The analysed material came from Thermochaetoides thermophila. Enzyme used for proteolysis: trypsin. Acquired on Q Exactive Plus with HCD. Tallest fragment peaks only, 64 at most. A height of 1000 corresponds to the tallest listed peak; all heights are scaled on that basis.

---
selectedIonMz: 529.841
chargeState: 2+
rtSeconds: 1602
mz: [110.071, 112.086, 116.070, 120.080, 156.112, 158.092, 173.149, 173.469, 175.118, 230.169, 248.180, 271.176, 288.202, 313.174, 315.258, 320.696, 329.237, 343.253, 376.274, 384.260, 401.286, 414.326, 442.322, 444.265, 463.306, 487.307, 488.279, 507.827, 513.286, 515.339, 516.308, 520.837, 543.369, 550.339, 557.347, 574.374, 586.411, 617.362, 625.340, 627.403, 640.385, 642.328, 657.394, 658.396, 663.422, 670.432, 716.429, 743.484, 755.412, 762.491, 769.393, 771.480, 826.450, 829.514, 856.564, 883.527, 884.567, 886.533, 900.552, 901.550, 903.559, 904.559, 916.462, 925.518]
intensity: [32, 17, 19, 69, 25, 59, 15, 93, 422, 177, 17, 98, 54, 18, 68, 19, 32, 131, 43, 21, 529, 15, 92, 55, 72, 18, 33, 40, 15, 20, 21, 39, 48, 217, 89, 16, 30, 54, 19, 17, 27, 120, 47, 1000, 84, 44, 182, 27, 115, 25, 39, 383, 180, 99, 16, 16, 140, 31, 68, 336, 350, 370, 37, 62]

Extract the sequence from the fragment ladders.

The precursor appears at m/z 529.841 with charge 2+; its neutral mass is 1057.667 Da.

With water plus a proton (19.018) as the starting point, the y ladder from the C-terminus reads:
y1 175.118: +156.100 = R
y2 288.202: +113.084 = L/I
y3 401.286: +113.084 = L/I
y4 516.308: +115.022 = D
y5 617.362: +101.054 = T
y6 716.429: +99.067 = V
Step from the final y ion to the whole peptide (MH+): 342.25 = L/I with the terminal +229.16

In the b series, reading runs from the N-terminus and begins at a proton (1.007):
b1 343.253: +342.246 = L/I with the terminal +229.16
b2 442.322: +99.069 = V
b3 543.369: +101.047 = T
b4 658.396: +115.027 = D
b5 771.480: +113.084 = L/I
b6 884.567: +113.087 = L/I
Gap from the last b ion to MH+ - H2O: 156.10 = R

Match: (tmt)-LVTDILR, calculated mass 1057.670 Da. The mass differences alone cannot distinguish L from I.

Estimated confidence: 0.99
Peak assignments:
m/z 112.086: imm. R-NH3
m/z 158.092: y1-NH3
m/z 175.118: y1
m/z 230.169: cleaved tag
m/z 271.176: y2-NH3
m/z 288.202: y2
m/z 315.258: a1
m/z 343.253: b1
m/z 384.260: y3-NH3
m/z 401.286: y3
m/z 414.326: a2
m/z 442.322: b2
m/z 516.308: y4
m/z 520.837: parent-H2O++
m/z 543.369: b3
m/z 617.362: y5
m/z 640.385: b4-H2O
m/z 658.396: b4
m/z 716.429: y6
m/z 743.484: a5
m/z 771.480: b5
m/z 856.564: a6
m/z 884.567: b6